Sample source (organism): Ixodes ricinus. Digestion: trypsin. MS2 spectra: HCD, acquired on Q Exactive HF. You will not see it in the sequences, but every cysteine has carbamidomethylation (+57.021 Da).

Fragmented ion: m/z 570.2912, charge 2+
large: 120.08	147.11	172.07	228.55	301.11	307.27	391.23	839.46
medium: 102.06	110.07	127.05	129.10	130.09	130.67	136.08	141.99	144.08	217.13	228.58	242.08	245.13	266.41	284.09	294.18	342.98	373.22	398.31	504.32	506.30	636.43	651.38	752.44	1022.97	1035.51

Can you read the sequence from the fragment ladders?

A neutral mass of 1138.568 Da follows from the precursor at m/z 570.2912 with charge 2+.

y ladder from the C-terminus, baseline water + proton = 19.018:
y1 147.11: +128.09 = K
y2 294.18: +147.07 = F
y3 391.23: +97.05 = P
y4 504.32: +113.09 = L/I
y5 651.38: +147.06 = F
y6 752.44: +101.06 = T
y7 839.46: +87.02 = S
Step from the final y ion to the whole peptide (MH+): 300.12 = a gap consistent with H + Y, or N + W

The b series is read from the N-terminus and starts from a proton (1.007):
b2 172.07: +171.06 = a gap consistent with G + N
b3 301.11: +129.04 = E

These steps get as far as <gap 171.06>ESTFLPFK, leaving the gaps open. L stands for leucine or isoleucine, which have the same mass.

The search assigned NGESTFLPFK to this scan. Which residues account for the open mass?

Gap 171.06 -> NG (171.064)
Calculated mass 1138.566 Da; observed 1138.568 Da.

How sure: 99%
Peak identities: {"y1+": 147.11, "y2+": 294.18, "y3+": 391.23, "y4+": 504.32, "y5+": 651.38, "y6+": 752.44, "y7+": 839.46, "b2+": 172.07, "b3+": 301.11, "y1-H2O+": 129.10, "y1-NH3+": 130.09, "y3-H2O+": 373.22, "b3-NH3+": 284.09, "a2+": 144.08, "PF-CO internal": 217.13, "PF internal": 245.13, "immonium E": 102.06, "immonium F": 120.08}